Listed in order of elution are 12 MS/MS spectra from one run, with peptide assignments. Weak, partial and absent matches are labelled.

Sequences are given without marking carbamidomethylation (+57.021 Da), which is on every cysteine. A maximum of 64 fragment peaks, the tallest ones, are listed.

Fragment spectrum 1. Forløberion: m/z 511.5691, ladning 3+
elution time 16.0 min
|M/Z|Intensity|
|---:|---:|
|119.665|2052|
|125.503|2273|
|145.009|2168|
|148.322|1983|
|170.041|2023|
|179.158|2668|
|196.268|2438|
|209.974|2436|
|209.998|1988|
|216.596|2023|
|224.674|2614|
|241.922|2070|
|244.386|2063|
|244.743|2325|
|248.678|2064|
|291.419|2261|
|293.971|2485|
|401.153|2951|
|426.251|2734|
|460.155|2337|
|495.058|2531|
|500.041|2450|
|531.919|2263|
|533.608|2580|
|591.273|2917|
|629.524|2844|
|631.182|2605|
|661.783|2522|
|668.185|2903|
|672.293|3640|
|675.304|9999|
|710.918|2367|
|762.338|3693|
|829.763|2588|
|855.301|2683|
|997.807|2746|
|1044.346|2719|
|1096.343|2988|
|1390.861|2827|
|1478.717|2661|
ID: DNAKENVSGADEGAR, toss-up
Annotated peaks: 672.293 -> b6, 675.304 -> y7, 762.338 -> y8

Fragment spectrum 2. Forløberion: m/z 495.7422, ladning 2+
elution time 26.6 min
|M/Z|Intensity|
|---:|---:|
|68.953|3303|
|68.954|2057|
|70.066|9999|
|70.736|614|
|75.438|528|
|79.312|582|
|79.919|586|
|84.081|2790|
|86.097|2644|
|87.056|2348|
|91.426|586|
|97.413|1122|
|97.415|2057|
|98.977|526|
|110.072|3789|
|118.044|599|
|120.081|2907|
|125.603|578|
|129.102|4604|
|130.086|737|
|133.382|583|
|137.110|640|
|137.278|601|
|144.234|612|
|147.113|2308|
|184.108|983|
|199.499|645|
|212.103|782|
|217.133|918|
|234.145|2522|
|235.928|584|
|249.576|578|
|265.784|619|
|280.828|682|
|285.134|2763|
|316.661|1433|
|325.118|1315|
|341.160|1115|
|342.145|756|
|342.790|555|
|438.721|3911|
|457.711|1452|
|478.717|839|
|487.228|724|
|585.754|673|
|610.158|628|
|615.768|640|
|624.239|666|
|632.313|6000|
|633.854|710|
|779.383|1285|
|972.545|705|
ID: NPFHFNSK, near certain
Calculated monoisotopic mass: 989.4719 Da | Error: -2.1 ppm | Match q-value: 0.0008
Annotated peaks: 70.066 -> imm P, 84.081 -> imm K-NH3, 87.056 -> a1, 110.072 -> imm H, 120.081 -> imm F, 129.102 -> y1-H2O, 130.086 -> y1-NH3, 147.113 -> y1, 184.108 -> a2, 212.103 -> b2, 234.145 -> y2, 285.134 -> internal FH, 316.661 -> y5++, 341.160 -> b3-H2O, 342.145 -> b3-NH3, 438.721 -> y7++, 487.228 -> precursor-NH3++, 632.313 -> y5, 779.383 -> y6

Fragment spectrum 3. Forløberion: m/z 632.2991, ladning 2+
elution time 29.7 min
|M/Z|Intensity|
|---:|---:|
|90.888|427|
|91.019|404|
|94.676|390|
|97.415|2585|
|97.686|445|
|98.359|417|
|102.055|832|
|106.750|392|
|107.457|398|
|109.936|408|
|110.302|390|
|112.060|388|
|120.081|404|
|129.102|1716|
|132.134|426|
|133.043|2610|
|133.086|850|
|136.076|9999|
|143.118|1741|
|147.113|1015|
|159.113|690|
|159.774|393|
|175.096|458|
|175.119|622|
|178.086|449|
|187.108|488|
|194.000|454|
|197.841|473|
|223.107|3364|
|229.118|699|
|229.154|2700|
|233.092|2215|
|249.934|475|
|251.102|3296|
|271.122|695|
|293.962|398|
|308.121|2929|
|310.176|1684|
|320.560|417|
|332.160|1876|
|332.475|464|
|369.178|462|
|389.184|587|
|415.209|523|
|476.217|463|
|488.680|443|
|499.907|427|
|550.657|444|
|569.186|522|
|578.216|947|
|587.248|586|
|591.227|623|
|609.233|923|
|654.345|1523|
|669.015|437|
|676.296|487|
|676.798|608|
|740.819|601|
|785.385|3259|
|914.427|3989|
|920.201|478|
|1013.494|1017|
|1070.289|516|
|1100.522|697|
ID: YSVEMSSAVYK, near certain
Calculated monoisotopic mass: 1262.5853 Da | Error: -1.3 ppm | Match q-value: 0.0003
Annotated peaks: 102.055 -> imm E, 129.102 -> y1-H2O, 136.076 -> imm Y, 147.113 -> y1, 159.113 -> internal SV-CO, 187.108 -> internal SV, 223.107 -> a2, 229.118 -> internal VE, 233.092 -> b2-H2O, 251.102 -> b2, 310.176 -> y2, 332.160 -> b3-H2O, 654.345 -> y6, 785.385 -> y7, 914.427 -> y8, 1013.494 -> y9, 1100.522 -> y10

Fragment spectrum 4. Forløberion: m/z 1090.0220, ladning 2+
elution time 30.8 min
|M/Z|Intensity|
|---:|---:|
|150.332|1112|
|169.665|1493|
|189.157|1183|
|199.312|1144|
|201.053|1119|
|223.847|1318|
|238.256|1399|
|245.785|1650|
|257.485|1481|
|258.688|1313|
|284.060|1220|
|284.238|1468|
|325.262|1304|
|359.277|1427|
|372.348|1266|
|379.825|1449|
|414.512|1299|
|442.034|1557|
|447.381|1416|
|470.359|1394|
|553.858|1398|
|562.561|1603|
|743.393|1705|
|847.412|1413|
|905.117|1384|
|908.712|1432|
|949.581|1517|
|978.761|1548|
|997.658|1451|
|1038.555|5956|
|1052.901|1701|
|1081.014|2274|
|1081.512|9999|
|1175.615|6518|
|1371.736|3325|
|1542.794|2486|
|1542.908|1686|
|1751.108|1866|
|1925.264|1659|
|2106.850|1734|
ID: QTDEYGNPVHAASVTYVATR, very likely
Calculated monoisotopic mass: 2178.0342 Da | Error: -2.2 ppm | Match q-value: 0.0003
Annotated peaks: 743.393 -> y14++, 1038.555 -> y10, 1081.014 -> precursor-H2O++, 1081.512 -> precursor-NH3++, 1175.615 -> y11, 1371.736 -> y13, 1542.794 -> y15

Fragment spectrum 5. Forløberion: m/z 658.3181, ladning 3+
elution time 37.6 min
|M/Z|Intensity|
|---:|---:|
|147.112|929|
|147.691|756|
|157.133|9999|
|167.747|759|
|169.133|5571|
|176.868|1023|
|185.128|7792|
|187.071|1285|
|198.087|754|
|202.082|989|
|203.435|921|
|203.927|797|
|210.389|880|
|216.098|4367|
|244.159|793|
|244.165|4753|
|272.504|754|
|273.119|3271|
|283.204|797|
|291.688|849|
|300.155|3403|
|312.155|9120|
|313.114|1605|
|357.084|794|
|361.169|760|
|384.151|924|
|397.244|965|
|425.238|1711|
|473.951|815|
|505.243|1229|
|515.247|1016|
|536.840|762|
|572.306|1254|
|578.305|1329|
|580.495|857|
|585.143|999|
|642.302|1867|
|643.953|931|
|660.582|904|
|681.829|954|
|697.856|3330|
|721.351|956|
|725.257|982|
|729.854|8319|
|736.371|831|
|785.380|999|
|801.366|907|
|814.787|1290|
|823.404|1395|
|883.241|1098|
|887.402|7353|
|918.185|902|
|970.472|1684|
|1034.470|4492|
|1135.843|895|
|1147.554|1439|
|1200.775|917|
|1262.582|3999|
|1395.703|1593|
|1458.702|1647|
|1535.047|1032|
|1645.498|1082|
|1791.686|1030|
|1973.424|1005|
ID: IADSQPVDLFSSAHNM[Oxidation]PK, near certain
Calculated monoisotopic mass: 1971.9360 Da | Error: -1.8 ppm | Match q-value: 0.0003 | Organism: Glycine max
Annotated peaks: 147.112 -> y1, 157.133 -> a2, 185.128 -> b2, 187.071 -> internal AD, 198.087 -> internal SQ-H2O, 216.098 -> internal SQ, 244.165 -> y2, 300.155 -> b3, 312.155 -> internal PVD, 425.238 -> internal PVDL, 505.243 -> y4, 515.247 -> b5, 572.306 -> internal PVDLF, 578.305 -> y5-CH4SO, 642.302 -> y5, 697.856 -> y13-CH4SO++, 729.854 -> y13++, 736.371 -> y7-CH4SO, 823.404 -> y8-CH4SO, 887.402 -> y8, 970.472 -> y9-CH4SO, 1034.470 -> y9, 1147.554 -> y10, 1262.582 -> y11, 1458.702 -> y13

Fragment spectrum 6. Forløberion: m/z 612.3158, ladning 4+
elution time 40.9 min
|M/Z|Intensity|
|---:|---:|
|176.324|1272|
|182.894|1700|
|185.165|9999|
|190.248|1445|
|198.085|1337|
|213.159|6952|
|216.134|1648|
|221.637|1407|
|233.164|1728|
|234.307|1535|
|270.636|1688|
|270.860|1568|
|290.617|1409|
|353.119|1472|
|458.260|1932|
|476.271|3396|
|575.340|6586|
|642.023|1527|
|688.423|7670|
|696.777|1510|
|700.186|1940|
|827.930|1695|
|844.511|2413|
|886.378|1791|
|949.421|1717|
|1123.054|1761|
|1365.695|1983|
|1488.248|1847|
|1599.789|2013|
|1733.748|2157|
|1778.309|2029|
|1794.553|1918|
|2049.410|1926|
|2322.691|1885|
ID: VLFGEEEEQRQQEGVIVELSK, very likely
Calculated monoisotopic mass: 2445.2387 Da | Error: -1.9 ppm | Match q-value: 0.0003
Annotated peaks: 185.165 -> a2, 213.159 -> b2, 216.134 -> y2-H2O, 458.260 -> y4-H2O, 476.271 -> y4, 575.340 -> y5, 688.423 -> y6, 844.511 -> y8

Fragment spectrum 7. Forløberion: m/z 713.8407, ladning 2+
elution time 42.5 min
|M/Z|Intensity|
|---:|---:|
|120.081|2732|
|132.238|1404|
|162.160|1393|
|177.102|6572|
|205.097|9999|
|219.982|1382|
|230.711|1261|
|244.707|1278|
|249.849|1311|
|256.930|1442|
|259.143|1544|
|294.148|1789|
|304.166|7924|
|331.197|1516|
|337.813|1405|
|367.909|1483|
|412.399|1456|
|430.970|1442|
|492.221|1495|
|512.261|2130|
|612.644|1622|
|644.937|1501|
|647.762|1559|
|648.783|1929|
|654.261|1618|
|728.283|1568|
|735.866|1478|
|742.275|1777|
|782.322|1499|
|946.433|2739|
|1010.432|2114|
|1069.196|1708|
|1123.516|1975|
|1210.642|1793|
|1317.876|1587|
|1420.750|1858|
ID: GFVIDIEETEM[Oxidation]K, very likely
Calculated monoisotopic mass: 1425.6697 Da | Error: -2.0 ppm | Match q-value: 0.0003 | Organism: Glycine max
Annotated peaks: 120.081 -> imm F, 177.102 -> a2, 205.097 -> b2, 294.148 -> y2, 304.166 -> b3, 782.322 -> y6, 946.433 -> y8-CH4SO, 1010.432 -> y8, 1123.516 -> y9

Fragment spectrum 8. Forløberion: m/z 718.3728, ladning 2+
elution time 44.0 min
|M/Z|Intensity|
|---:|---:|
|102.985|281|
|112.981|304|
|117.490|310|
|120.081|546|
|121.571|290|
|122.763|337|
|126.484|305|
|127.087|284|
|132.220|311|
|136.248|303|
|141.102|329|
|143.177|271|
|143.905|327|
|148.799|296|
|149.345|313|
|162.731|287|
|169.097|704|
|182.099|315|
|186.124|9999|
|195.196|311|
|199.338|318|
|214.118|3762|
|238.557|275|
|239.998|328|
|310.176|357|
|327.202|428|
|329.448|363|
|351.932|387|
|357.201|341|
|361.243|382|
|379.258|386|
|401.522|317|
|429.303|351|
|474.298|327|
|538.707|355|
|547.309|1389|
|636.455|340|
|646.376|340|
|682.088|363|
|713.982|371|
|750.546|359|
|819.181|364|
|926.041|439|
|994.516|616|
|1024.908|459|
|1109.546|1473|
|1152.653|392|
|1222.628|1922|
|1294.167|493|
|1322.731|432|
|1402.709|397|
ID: NVLDFNSVADLTK, near certain
Calculated monoisotopic mass: 1434.7355 Da | Error: -3.1 ppm | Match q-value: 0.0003
Annotated peaks: 120.081 -> imm F, 186.124 -> a2, 214.118 -> b2, 310.176 -> b3-NH3, 327.202 -> b3, 361.243 -> y3, 547.309 -> y5, 646.376 -> y6, 994.516 -> y9, 1109.546 -> y10, 1222.628 -> y11

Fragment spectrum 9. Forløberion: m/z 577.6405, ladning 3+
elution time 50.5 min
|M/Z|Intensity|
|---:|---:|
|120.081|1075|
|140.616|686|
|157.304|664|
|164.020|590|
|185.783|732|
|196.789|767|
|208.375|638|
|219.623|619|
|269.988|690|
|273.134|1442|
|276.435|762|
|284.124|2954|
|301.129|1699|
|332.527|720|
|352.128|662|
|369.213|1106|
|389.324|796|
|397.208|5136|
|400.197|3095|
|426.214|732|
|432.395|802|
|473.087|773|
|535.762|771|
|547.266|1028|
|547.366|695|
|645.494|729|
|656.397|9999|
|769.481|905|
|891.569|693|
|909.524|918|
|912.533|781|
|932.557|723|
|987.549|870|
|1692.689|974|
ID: NWVFTDQALPADLIK, very likely
Calculated monoisotopic mass: 1729.9039 Da | Error: -2.5 ppm | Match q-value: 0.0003
Annotated peaks: 120.081 -> imm F, 273.134 -> a2, 284.124 -> internal PAD, 301.129 -> b2, 397.208 -> internal LPAD, 400.197 -> b3, 547.266 -> b4, 656.397 -> y6, 769.481 -> y7

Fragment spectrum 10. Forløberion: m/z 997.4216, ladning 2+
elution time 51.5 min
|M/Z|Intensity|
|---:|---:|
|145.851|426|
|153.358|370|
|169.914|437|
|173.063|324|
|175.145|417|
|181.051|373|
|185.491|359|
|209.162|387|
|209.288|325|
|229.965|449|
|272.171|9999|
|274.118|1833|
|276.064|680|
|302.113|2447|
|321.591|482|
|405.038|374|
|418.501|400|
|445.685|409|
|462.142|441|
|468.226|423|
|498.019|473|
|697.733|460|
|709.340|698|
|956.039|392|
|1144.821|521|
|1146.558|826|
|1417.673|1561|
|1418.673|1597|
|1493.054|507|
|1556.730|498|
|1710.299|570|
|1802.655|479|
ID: DWCDPSSPFTDLWDPR, very likely
Calculated monoisotopic mass: 1992.8312 Da | Error: -1.3 ppm | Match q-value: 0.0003 | Organism: Glycine max
Annotated peaks: 272.171 -> y2, 274.118 -> a2, 276.064 -> internal CD, 302.113 -> b2, 462.142 -> b3, 709.340 -> y12++, 1146.558 -> y9, 1417.673 -> y12, 1418.673 -> y12 isotope

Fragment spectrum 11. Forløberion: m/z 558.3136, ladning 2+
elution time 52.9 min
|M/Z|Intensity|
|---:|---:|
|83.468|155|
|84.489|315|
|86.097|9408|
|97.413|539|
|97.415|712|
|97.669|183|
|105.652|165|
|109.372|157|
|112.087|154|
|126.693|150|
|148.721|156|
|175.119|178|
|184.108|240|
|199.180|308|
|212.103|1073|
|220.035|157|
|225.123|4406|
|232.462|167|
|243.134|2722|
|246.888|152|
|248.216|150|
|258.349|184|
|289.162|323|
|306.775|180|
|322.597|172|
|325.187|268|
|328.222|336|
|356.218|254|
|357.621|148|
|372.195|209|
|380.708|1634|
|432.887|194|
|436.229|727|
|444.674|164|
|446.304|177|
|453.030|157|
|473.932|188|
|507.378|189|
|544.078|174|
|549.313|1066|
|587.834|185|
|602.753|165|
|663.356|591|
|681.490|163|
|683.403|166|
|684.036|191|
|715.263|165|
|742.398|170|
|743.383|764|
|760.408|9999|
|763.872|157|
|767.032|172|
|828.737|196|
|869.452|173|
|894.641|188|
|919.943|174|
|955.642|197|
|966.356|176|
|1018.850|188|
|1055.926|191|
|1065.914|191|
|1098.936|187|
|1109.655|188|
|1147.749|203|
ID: [Acetyl]-SIIPNLFGGR, likely; alternatively [Acetyl]-SLIPNIFGGR, long shot
Annotated peaks, assuming the first: 86.097 -> imm L/I, 112.087 -> imm R-NH3, 175.119 -> y1, 184.108 -> internal PN-CO, 212.103 -> internal PN, 225.123 -> b2-H2O, 243.134 -> b2, 289.162 -> y3, 325.187 -> internal IPN, 328.222 -> a3, 356.218 -> b3, 372.195 -> y7-NH3++, 380.708 -> y7++, 436.229 -> y4, 549.313 -> y5, 663.356 -> y6, 743.383 -> y7-NH3, 760.408 -> y7

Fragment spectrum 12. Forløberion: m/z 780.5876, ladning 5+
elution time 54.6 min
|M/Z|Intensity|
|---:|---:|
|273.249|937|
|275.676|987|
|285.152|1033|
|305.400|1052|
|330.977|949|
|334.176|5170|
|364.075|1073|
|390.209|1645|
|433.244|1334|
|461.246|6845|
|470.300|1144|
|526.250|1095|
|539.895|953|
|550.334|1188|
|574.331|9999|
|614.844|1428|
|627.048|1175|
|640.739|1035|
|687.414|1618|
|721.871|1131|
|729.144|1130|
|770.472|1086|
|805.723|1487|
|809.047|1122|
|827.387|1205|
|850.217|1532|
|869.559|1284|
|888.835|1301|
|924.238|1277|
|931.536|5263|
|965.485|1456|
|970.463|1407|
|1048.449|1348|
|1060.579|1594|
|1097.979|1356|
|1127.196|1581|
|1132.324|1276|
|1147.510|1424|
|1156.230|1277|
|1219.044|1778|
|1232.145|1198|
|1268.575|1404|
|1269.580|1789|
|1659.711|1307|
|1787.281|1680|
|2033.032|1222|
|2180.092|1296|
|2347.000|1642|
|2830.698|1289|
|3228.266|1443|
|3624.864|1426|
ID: AYVVVNDSCYHQLMSHWLNTHAVIEPFIIATNR, very likely
Calculated monoisotopic mass: 3897.9083 Da | Error: -1.7 ppm | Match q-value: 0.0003
Annotated peaks: 334.176 -> b3, 390.209 -> y3, 433.244 -> b4, 461.246 -> y4, 574.331 -> y5, 687.414 -> y6, 931.536 -> y8, 1060.579 -> y9, 1156.230 -> y29+++, 1232.145 -> y21++, 1269.580 -> b21-H2O++

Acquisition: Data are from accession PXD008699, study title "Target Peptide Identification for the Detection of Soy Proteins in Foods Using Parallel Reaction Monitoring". The biological material was derived from Glycine max. Sample details: material: seed (soy ingredient); extract: Tris-HCl urea DTT PVPP buffer, tryptic digest. Proteolysis was carried out with trypsin. The instrument in this experiment was Q Exactive; ions were fragmented by HCD.